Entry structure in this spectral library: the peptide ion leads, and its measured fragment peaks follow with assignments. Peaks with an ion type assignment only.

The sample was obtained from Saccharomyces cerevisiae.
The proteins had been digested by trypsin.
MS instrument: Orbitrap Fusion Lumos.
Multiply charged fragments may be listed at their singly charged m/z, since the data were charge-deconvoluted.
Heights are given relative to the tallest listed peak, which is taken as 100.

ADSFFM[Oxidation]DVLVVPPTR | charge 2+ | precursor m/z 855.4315
185.164, 3 internal VL-CO
187.071, 3 b(2)
197.128, 4 internal VP
207.113, 3 internal SF-CO
213.160, 2 internal VL
235.107, 3 internal SF
256.093, 4 b(3)-H2O
274.104, 5 b(3)
295.111, 3 internal FM[Oxidation]
362.139, 2 internal M[Oxidation]DV
373.221, 2 y(3)
382.178, 3 internal SFF
410.138, 5 internal FM[Oxidation]D
452.259, 3 y(4)-H2O
453.246, 7 y(4)-NH3
470.272, 100 y(4)
557.208, 2 internal FFM[Oxidation]D
569.341, 20 y(5)
651.276, 2 b(6)-CH4SO
668.410, 15 y(6)
781.494, 31 y(7)
812.293, 3 b(7)-H2O
830.304, 5 b(7)
880.563, 12 y(8)
901.375, 2 a(8)
911.359, 3 b(8)-H2O
929.376, 5 b(8)
995.590, 23 y(9)
1042.459, 5 b(9)
1078.627, 15 y(10)-CH4SO
1141.524, 3 b(10)
1142.625, 11 y(10)
1225.696, 13 y(11)-CH4SO
1289.695, 10 y(11)
Match confidence: very strong

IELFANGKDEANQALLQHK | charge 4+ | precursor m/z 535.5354
215.139, 100 a(2)
243.134, 76 b(2)
284.172, 27 y(2)
356.219, 11 b(3)
412.231, 19 y(3)
525.317, 53 y(4)
633.007, 9 y(17)³⁺
638.401, 63 y(5)
709.439, 46 y(6)
1266.646, 20 y(11)
1451.765, 21 y(13)
1548.779, 26 y(14)-NH3
1565.810, 34 y(14)
1619.824, 42 y(15)-NH3
1636.847, 81 y(15)
1766.892, 25 y(16)-NH3
1783.918, 80 y(16)
Match confidence: very strong

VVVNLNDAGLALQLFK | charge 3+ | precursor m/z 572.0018
199.145, 19 b(2)
242.150, 45 internal AGL
294.182, 20 y(2)
313.188, 16 internal VVN
355.235, 12 internal LQL
407.266, 18 y(3)
412.257, 8 b(4)
426.272, 15 internal VVNL
518.298, 8 y(4)-NH3
525.341, 8 b(5)
535.325, 22 y(4)
648.409, 40 y(5)
719.446, 100 y(6)
754.411, 29 b(7)
832.529, 10 y(7)
865.442, 11 b(9)-NH3
882.470, 21 b(9)
889.552, 66 y(8)
960.588, 13 y(9)
1075.614, 10 y(10)
1189.654, 5 y(11)
Match confidence: very strong

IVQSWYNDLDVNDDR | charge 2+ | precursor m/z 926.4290
185.165, 24 a(2)
188.103, 2 internal QS-CO
198.088, 9 internal QS-H2O
213.160, 13 b(2)
216.098, 9 internal QS
228.135, 8 internal VQ
230.078, 2 internal ND
246.124, 2 internal SW-CO
273.120, 2 y(2)-NH3
274.119, 7 internal SW
290.146, 29 y(2)
297.156, 4 internal VQS-H2O
315.166, 4 internal VQS
341.219, 14 b(3)
343.161, 3 internal NDL
384.168, 5 internal QSW-H2O
393.141, 3 internal YND
402.178, 5 internal QSW
405.174, 3 y(3)
410.241, 7 b(4)-H2O
428.251, 6 b(4)
437.183, 2 internal SWY
458.190, 1 internal NDLD
502.190, 4 y(4)-NH3
519.217, 15 y(4)
596.320, 4 b(5)-H2O
618.285, 36 y(5)
716.290, 2 y(6)-NH3
733.312, 25 y(6)
846.396, 37 y(7)
944.400, 3 y(8)-NH3
961.424, 25 y(8)
1057.464, 2 y(9)-H2O
1058.440, 10 y(9)-NH3
1075.466, 59 y(9)
1220.518, 2 y(10)-H2O
1221.504, 10 y(10)-NH3
1238.530, 100 y(10)
1407.583, 4 y(11)-NH3
1424.609, 44 y(11)
1493.622, 9 y(12)-H2O
1511.640, 67 y(12)
1621.690, 12 y(13)-H2O
1622.676, 14 y(13)-NH3
1639.699, 10 y(13)
Match confidence: very strong

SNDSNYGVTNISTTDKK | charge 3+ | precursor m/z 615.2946
184.072, 6 b(2)-H2O
185.056, 14 b(2)-NH3
200.140, 8 internal NI-CO
201.123, 8 internal VT
202.082, 46 b(2)
216.098, 16 internal TN
221.092, 5 internal YG
228.134, 6 internal NI
244.130, 7 internal DK
258.145, 8 internal GVT
275.209, 28 y(2)
299.100, 5 b(3)-H2O
300.083, 15 b(3)-NH3
317.110, 21 b(3)
335.136, 7 internal NYG
491.285, 8 y(4)
504.272, 10 y(9)²⁺
592.332, 17 y(5)
655.343, 8 y(12)-NH3²⁺
661.348, 7 y(6)-H2O
679.364, 100 y(6)
720.870, 6 y(13)²⁺
721.246, 13 b(7)-NH3
764.391, 9 y(14)²⁺
792.447, 22 y(7)
820.307, 5 b(8)-NH3
906.490, 38 y(8)
990.514, 12 y(9)-NH3
1007.538, 89 y(9)
1106.605, 10 y(10)
1146.602, 7 y(11)-NH3
1163.629, 79 y(11)
1326.696, 31 y(12)
1642.790, 22 y(15)
Match confidence: very strong